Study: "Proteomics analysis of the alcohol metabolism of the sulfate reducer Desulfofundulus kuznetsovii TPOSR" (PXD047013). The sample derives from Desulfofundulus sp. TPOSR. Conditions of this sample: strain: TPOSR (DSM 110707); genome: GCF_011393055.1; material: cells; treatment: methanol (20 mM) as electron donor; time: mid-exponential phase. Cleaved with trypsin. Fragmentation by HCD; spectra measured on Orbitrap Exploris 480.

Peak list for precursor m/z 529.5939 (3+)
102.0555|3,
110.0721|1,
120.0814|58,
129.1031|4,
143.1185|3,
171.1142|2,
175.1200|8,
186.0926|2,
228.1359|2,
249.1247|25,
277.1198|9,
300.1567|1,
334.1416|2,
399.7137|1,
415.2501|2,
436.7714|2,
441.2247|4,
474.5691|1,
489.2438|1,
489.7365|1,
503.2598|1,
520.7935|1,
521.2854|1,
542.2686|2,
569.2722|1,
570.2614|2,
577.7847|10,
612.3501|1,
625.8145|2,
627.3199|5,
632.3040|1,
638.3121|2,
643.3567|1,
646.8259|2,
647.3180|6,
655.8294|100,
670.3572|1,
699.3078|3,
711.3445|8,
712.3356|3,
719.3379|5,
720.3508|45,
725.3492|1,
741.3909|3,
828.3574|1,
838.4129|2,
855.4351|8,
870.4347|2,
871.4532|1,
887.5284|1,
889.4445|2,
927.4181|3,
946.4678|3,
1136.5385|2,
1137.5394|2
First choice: FEGVARVEEEHER (0.99)
Modifications: none
Formula: C67H103N21O24
Theoretical neutral mass: 1585.7485 Da
Explained intensity: 83%
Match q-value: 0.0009
Source protein: Rubrerythrin (SAMN02745219_03239, A0A1M6LTK3)
Precursor neutral mass: 1585.760 Da
Peptide ends: one end was not made by the enzyme
Order not shown by the fragments: H11-E12
Ion assignments: 102.0555: immonium E, 110.0721: immonium H, 120.0814: immonium F, 143.1185: int. VA-CO, 171.1142: int. VA, 175.1200: y1, 228.1359: int. GVA, 249.1247: a2, 277.1198: b2, 334.1416: b3, 441.2247: y3, 542.2686: y8^2+, 569.2722: y9-NH3^2+, 570.2614: y4, 577.7847: y9^2+, 627.3199: y10^2+, 646.8259: y11-H2O^2+, 647.3180: y11-NH3^2+, 655.8294: y11^2+, 699.3078: y5, 711.3445: y12-H2O^2+, 720.3508: y12^2+, 828.3574: y6, 927.4181: y7, 1136.5385: y9-H2O, 1137.5394: y9-NH3